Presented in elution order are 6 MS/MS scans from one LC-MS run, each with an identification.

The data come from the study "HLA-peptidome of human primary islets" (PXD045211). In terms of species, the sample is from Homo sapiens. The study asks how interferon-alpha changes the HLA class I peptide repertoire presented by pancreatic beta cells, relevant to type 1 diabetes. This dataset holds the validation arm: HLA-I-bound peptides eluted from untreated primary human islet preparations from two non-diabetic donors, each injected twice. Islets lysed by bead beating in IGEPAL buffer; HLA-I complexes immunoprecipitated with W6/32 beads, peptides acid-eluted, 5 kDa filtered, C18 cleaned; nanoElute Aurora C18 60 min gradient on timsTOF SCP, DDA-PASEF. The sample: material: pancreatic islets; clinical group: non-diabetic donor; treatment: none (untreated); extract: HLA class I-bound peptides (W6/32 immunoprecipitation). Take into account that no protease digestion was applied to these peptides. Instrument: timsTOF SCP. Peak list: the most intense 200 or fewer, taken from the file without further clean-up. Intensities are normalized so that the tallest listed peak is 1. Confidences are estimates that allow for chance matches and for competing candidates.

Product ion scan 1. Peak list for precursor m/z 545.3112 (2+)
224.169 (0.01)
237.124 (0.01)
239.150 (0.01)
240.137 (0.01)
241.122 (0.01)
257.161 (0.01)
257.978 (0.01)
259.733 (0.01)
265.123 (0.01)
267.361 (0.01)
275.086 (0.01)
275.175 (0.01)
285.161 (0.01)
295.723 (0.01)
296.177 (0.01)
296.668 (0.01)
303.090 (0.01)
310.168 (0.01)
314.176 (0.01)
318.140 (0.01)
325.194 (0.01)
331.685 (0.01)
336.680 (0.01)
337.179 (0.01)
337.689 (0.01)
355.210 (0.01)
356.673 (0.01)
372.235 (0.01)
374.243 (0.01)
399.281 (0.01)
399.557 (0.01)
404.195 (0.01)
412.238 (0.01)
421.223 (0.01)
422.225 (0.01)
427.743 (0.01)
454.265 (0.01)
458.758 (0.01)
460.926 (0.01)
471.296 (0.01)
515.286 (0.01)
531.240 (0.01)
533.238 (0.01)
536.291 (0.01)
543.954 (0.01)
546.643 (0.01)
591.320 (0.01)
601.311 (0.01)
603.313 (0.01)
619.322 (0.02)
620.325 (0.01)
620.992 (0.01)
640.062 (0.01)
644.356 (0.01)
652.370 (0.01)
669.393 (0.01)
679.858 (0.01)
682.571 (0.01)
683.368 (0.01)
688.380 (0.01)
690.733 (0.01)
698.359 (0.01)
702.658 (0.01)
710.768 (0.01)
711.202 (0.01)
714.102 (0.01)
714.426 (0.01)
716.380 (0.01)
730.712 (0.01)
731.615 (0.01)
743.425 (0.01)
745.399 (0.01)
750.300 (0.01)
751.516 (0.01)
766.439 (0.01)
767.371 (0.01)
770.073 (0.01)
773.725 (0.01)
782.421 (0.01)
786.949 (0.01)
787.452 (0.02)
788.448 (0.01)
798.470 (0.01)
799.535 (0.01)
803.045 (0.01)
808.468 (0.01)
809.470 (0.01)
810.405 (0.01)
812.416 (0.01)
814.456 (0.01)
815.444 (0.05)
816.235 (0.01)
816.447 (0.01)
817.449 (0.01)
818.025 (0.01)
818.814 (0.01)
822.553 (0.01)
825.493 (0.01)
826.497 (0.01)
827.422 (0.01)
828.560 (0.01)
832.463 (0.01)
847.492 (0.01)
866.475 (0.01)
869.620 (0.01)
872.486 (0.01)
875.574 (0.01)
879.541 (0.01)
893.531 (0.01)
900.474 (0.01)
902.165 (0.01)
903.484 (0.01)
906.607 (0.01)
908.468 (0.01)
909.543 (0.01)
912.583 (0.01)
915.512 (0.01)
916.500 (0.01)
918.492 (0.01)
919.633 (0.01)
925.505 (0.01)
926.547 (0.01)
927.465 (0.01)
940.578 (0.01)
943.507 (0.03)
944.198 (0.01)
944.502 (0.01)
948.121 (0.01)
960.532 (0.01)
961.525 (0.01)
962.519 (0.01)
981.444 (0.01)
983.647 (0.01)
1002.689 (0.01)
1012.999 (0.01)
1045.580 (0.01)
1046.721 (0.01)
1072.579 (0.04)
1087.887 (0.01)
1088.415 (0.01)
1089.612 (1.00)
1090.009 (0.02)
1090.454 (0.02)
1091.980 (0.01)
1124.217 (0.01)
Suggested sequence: YTRPTPVQK - fairly high, 90%
Explained intensity: 86%
Bond coverage: 7 of 8
Annotation: 237.124: a2, 257.161: y2-H2O, 265.123: b2, 275.175: y2, 310.168: b5++, 374.243: y3, 404.195: b3-NH3, 421.223: b3, 422.225: b3 13C, 454.265: y4-NH3, 471.296: y4, 536.291: p-H2O++, 591.320: a5, 601.311: b5-H2O, 619.322: b5, 620.325: b5 13C, 652.370: y6-NH3, 669.393: y6, 688.380: a6, 698.359: b6-H2O, 716.380: b6, 787.452: a7, 788.448: a7 13C, 808.468: y7-NH3, 809.470: y7-NH3 13C, 815.444: b7, 816.447: b7 13C, 817.449: b7 13C2, 825.493: y7, 909.543: y8-NH3, 915.512: a8, 916.500: a8 13C, 925.505: b8-H2O, 926.547: y8, 943.507: b8, 944.502: b8 13C, 1089.612: p

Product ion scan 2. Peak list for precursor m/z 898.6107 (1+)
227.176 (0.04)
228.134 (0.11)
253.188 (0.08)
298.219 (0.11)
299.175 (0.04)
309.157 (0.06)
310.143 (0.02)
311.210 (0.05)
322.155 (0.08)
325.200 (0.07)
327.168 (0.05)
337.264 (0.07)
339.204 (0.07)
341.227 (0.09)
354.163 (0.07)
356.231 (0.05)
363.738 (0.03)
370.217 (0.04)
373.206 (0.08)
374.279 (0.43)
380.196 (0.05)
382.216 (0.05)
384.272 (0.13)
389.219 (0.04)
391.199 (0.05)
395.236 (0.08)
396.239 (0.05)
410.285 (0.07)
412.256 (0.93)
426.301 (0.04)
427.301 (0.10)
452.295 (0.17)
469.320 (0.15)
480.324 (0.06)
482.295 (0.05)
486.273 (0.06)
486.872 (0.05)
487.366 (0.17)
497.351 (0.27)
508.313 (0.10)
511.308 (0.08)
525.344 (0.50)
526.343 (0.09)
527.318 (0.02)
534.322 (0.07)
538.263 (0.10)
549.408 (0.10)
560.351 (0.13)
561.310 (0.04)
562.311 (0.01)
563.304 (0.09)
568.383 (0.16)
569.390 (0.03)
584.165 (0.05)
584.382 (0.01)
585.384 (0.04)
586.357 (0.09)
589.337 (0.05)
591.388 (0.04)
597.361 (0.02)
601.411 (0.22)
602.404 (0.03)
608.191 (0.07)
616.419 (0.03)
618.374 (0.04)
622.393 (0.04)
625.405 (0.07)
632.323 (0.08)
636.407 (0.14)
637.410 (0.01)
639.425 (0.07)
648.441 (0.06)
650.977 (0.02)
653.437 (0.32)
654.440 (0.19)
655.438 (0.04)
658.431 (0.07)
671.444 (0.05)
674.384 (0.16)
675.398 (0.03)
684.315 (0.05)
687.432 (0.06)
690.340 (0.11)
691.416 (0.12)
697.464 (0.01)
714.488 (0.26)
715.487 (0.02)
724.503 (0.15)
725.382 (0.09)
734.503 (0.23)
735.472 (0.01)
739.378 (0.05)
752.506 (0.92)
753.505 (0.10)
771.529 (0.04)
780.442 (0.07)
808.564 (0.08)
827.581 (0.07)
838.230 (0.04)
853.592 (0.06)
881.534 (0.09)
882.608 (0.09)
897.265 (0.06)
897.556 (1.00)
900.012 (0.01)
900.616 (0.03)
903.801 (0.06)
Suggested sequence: ALLNIKVK - high, 99%
Explained intensity: 49%
Bond coverage: 7 of 7
Annotation: 227.176: internal LL, 228.134: internal LN, 298.219: b3, 341.227: internal LLN, 356.231: internal NIK, 374.279: y3, 395.236: b4-NH3, 412.256: b4, 469.320: internal LNIK, 487.366: y4, 497.351: a5, 508.313: b5-NH3, 525.344: b5, 526.343: b5 13C, 584.382: y5-NH3, 601.411: y5, 602.404: y5 13C, 636.407: b6-NH3, 637.410: b6-NH3 13C, 653.437: b6, 654.440: b6 13C, 655.438: b6 13C2, 697.464: y6-NH3, 714.488: y6, 715.487: y6 13C, 734.503: b7-H2O, 735.472: b7-NH3, 752.506: b7, 753.505: b7 13C, 827.581: y7

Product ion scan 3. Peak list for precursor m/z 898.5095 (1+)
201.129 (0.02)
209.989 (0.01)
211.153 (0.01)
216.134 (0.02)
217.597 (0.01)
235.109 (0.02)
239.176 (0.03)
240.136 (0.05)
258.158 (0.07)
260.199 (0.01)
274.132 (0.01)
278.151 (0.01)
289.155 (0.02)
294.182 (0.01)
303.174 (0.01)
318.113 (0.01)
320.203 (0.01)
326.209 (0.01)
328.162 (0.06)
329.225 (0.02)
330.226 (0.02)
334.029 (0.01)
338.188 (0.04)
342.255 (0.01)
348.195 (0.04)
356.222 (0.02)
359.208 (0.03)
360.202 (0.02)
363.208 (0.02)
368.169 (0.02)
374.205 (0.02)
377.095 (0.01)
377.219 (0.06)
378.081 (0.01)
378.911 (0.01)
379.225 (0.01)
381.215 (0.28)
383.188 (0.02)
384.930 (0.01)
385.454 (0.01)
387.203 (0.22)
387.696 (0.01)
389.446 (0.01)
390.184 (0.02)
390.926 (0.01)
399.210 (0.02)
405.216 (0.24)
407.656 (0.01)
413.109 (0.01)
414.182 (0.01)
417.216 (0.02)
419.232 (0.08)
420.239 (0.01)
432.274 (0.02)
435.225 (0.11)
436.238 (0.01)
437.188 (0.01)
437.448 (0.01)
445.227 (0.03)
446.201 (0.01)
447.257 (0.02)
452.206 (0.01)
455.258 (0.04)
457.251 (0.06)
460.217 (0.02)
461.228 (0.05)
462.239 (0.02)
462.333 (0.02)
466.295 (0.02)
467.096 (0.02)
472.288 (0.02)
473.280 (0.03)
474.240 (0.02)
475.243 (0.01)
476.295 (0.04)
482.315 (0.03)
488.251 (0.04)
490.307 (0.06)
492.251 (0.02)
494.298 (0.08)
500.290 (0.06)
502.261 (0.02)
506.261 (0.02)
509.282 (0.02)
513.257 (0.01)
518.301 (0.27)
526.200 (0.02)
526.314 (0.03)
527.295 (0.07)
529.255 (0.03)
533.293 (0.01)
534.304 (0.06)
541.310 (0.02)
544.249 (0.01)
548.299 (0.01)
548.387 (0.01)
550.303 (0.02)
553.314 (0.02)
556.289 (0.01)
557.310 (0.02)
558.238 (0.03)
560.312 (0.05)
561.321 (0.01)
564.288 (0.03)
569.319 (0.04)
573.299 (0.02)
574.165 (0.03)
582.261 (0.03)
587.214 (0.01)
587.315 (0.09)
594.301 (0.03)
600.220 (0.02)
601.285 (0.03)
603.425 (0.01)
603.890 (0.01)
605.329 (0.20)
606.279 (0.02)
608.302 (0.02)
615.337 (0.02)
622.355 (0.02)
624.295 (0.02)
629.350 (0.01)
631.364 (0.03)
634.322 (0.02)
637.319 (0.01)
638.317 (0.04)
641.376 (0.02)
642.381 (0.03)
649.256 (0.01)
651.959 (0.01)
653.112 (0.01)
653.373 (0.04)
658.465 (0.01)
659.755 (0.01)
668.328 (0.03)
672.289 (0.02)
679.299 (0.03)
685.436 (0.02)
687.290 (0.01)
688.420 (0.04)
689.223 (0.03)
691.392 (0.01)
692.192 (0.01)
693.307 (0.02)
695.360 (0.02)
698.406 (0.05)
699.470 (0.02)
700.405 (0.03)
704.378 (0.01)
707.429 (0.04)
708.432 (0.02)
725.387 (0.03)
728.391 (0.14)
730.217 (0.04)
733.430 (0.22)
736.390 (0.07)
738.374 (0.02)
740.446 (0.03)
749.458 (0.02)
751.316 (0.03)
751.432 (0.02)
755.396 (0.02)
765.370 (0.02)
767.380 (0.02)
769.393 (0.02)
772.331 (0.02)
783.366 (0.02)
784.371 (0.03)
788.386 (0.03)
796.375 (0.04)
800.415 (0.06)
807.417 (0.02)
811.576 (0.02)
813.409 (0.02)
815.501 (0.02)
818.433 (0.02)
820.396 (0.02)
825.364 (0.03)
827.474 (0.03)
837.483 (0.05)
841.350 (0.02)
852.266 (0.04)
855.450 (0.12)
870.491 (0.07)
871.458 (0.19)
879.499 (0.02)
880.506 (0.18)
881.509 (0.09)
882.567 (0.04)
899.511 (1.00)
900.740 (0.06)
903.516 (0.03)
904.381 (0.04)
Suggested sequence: AVSFISKF - high, 99%
Explained intensity: 33%
Bond coverage: 7 of 7
Annotation: 294.182: y2, 329.225: internal ISK, 348.195: internal SFI, 363.208: y3-H2O, 377.219: a4, 381.215: y3, 387.203: b4-H2O, 405.216: b4, 435.225: internal SFIS, 447.257: internal VSFI, 476.295: y4-H2O, 490.307: a5, 494.298: y4, 500.290: b5-H2O, 518.301: b5, 587.315: b6-H2O, 605.329: b6, 641.376: y5, 728.391: y6, 733.430: b7, 827.474: y7, 880.506: p-H2O, 881.509: p-H2O 13C

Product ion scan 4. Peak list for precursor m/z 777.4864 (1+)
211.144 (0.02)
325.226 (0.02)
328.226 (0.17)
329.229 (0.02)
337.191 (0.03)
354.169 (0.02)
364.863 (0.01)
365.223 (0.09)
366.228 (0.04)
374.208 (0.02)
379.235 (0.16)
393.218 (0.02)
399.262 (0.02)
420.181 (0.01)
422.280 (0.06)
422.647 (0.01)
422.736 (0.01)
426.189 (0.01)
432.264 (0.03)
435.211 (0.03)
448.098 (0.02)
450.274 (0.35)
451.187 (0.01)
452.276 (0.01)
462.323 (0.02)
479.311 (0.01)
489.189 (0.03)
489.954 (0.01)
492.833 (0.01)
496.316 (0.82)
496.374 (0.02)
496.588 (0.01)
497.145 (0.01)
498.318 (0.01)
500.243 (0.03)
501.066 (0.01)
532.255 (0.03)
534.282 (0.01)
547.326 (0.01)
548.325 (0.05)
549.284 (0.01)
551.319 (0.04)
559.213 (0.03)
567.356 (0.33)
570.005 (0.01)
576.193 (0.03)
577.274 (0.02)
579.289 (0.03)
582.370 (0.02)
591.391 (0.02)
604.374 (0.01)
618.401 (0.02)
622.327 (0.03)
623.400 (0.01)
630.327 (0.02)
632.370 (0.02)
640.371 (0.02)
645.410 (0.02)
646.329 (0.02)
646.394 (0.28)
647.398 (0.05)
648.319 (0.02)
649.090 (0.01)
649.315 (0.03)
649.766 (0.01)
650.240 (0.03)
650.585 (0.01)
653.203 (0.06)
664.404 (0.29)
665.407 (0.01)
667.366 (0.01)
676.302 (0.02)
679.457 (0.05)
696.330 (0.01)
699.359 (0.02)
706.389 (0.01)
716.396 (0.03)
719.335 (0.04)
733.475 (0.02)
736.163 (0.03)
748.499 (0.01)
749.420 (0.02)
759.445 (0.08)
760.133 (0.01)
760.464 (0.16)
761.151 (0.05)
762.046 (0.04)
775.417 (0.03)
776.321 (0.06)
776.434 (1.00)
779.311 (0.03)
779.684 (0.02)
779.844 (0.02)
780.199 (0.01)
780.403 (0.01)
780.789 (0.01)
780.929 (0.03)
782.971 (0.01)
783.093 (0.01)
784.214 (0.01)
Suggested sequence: LPAPAPVI - high, 99%
Explained intensity: 53%
Bond coverage: 7 of 7
Annotation: 211.144: b2, 328.226: y3, 329.229: y3 13C, 337.191: internal PAPA, 365.223: internal PAPV, 366.228: internal PAPV 13C, 379.235: b4, 399.262: y4, 422.280: a5, 432.264: b5-H2O, 450.274: b5, 496.316: y5, 547.326: b6, 567.356: y6, 618.401: a7, 646.394: b7, 647.398: b7 13C, 664.404: y7, 665.407: y7 13C, 760.464: p-NH3

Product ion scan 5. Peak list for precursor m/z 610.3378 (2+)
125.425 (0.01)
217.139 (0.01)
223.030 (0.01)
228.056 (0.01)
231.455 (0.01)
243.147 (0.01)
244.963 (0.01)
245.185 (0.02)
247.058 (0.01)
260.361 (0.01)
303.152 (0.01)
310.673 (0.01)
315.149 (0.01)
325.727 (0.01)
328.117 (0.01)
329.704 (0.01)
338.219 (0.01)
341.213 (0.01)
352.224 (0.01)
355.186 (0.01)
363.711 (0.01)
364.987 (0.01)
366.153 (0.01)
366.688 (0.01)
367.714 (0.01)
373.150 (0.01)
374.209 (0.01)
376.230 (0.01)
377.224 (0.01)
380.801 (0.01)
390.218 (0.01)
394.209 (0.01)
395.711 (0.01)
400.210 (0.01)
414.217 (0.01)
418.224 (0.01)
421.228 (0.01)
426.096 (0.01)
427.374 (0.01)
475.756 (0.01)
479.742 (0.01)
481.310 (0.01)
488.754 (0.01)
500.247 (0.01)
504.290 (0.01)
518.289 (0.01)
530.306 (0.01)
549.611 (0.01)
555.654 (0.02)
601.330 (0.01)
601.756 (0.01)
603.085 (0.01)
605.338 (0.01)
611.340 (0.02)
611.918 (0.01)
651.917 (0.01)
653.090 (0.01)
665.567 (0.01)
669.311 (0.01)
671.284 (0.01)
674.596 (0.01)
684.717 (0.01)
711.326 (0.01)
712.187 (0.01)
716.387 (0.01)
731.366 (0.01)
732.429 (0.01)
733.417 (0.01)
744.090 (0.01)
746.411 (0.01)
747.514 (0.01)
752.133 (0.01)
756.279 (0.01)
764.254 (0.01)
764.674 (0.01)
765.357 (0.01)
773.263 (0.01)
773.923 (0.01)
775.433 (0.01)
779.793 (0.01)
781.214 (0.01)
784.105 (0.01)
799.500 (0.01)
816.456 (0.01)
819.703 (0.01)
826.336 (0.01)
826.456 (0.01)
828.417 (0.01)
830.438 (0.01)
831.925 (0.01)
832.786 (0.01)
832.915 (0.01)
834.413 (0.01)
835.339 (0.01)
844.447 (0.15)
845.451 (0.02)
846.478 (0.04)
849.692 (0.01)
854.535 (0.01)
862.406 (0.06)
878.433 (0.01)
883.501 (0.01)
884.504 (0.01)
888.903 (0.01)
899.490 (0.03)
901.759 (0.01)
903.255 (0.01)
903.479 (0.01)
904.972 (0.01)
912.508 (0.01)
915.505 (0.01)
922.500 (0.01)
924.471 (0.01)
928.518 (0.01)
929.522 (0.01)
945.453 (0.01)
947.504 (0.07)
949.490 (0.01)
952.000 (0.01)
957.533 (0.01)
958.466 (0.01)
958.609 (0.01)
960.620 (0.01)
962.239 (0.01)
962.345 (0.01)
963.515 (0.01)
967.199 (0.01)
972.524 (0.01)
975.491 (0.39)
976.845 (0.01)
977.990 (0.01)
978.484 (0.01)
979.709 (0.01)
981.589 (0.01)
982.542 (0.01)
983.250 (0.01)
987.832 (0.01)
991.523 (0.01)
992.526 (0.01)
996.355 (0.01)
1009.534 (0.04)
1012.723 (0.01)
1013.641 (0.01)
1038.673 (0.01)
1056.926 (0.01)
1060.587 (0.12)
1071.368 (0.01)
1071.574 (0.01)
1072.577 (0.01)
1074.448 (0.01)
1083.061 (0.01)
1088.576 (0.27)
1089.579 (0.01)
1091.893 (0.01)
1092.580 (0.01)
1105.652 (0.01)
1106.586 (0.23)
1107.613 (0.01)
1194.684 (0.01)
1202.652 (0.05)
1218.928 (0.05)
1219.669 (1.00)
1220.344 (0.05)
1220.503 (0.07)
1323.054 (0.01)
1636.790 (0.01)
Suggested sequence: LPYRWQMLI - high, 99%
Explained intensity: 73%
Bond coverage: 8 of 8
Annotation: 245.185: y2, 315.149: internal WQ, 374.209: b3, 376.230: y3, 414.217: b6-NH3++, 479.742: b7-NH3++, 504.290: y4, 530.306: b4, 601.330: p-H2O++, 716.387: b5, 731.366: internal PYRWQ, 816.456: a6, 826.456: b6-H2O, 844.447: b6, 845.451: b6 13C, 846.478: y6, 862.406: internal PYRWQM, 947.504: a7, 958.466: b7-NH3, 975.491: b7, 992.526: y7-NH3, 1009.534: y7, 1060.587: a8, 1088.576: b8, 1089.579: b8 13C, 1106.586: y8, 1219.669: p

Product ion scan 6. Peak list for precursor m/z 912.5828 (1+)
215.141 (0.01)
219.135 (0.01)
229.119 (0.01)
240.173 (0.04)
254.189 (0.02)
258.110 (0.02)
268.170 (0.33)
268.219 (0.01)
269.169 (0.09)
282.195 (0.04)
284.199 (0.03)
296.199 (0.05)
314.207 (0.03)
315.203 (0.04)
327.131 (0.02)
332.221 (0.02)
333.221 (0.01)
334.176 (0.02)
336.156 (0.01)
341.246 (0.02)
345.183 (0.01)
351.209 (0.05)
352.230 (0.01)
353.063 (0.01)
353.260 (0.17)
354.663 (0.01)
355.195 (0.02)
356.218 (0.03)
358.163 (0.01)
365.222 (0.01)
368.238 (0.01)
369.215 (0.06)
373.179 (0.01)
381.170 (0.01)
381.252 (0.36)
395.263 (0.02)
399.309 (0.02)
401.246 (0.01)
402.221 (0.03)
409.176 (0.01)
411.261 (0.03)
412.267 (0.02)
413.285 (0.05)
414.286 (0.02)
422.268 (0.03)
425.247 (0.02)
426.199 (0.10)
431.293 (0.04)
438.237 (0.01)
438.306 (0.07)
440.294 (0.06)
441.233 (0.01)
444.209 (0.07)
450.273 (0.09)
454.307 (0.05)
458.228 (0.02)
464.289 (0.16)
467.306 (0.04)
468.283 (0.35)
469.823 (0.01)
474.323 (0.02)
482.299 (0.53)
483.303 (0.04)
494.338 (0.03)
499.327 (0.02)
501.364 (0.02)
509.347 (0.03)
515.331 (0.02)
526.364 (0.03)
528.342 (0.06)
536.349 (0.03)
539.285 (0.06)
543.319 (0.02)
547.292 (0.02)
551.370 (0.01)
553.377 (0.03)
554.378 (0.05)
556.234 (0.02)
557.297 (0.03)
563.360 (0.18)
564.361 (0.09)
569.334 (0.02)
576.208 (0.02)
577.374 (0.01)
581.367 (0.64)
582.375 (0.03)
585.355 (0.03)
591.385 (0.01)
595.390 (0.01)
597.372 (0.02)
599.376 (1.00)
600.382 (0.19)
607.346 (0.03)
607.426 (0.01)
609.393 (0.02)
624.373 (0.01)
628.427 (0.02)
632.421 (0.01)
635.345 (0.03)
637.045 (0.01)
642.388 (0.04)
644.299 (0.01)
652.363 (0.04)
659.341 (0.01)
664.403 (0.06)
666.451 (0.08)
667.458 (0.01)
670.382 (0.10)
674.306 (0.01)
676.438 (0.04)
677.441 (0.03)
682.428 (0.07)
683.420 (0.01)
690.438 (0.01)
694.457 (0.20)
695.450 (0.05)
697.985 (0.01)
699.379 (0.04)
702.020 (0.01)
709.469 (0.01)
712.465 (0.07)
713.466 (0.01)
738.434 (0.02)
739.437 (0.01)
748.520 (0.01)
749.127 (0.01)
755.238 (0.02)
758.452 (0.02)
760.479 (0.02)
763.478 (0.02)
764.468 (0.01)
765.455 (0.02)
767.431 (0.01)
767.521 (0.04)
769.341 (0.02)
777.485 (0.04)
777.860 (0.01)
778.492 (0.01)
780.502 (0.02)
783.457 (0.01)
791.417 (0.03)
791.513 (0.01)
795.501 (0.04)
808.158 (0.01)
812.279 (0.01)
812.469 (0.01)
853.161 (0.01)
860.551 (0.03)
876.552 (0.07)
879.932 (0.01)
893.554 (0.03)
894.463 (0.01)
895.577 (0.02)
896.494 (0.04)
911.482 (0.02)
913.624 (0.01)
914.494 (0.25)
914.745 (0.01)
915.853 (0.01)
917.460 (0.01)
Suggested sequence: SLIPAVLTV - high, 99%
Explained intensity: 55%
Bond coverage: 7 of 8
Annotation: 215.141: internal LT, 219.135: y2, 268.170: internal PAV, 269.169: internal PAV 13C, 284.199: internal AVL, 314.207: b3, 332.221: y3, 333.221: y3 13C, 381.252: internal IPAV, 395.263: internal LIPA, 411.261: b4, 412.267: b4 13C, 413.285: y4-H2O, 414.286: y4-H2O 13C, 431.293: y4, 454.307: a5, 464.289: b5-H2O, 482.299: b5, 483.303: b5 13C, 553.377: a6, 563.360: b6-H2O, 564.361: b6-H2O 13C, 581.367: b6, 582.375: b6 13C, 599.376: y6, 600.382: y6 13C, 666.451: a7, 667.458: a7 13C, 676.438: b7-H2O, 677.441: b7-H2O 13C, 694.457: b7, 695.450: b7 13C, 712.465: y7, 713.466: y7 13C, 777.485: b8-H2O, 778.492: b8-H2O 13C, 795.501: b8